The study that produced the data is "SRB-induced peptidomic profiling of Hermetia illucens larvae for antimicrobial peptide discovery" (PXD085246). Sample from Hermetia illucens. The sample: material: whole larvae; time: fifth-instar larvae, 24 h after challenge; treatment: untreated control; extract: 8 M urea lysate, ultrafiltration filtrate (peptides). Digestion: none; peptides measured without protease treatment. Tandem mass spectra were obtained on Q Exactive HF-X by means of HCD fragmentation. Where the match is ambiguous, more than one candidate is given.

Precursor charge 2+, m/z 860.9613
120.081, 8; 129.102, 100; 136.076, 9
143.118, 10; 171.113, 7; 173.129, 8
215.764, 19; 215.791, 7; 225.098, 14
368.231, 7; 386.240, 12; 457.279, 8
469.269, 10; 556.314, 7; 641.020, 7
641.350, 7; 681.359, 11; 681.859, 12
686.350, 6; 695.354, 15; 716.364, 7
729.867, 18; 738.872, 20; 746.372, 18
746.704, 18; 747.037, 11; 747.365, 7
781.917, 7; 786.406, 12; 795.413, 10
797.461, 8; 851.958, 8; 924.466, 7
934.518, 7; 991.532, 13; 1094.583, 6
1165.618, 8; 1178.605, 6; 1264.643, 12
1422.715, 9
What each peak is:
- y4, 469.269
- y5 +S, 556.314
- y8 +GIA, 797.461
- y9 +H, 934.518
- y10 +G, 991.532
- y12 +SW, 1264.643
- y14 +SA, 1422.715
- b2 +GL, 171.113
- b4 +KS, 386.240
- b5 +A, 457.279
- b9, 924.466
- b11 +GI, 1094.583
- b12 +A, 1165.618
- b14^2 +SH, 695.354
- b15^2 +S, 738.872
- b16^2 +L, 795.413
- b4-H2O, 368.231
- b14-H2O^2, 686.350
- b15-H2O^2, 729.867
- b16-H2O^2, 786.406
- a2, 143.118
- parent-H2O^2, 851.958
- internal SH, 225.098
Interpretation: GLKSASWGHGIASHSLI
Reliability: 99%
Modified residues: none
Calculated monoisotopic mass: 1719.9057 Da
Mass error: +1.4 ppm
Intensity explained: 47%
Bonds covered: 13 of 16
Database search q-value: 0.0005
Precursor neutral mass: 1719.908 Da
Residues the ladder does not order: G1-L2, S6-W7, G10-I11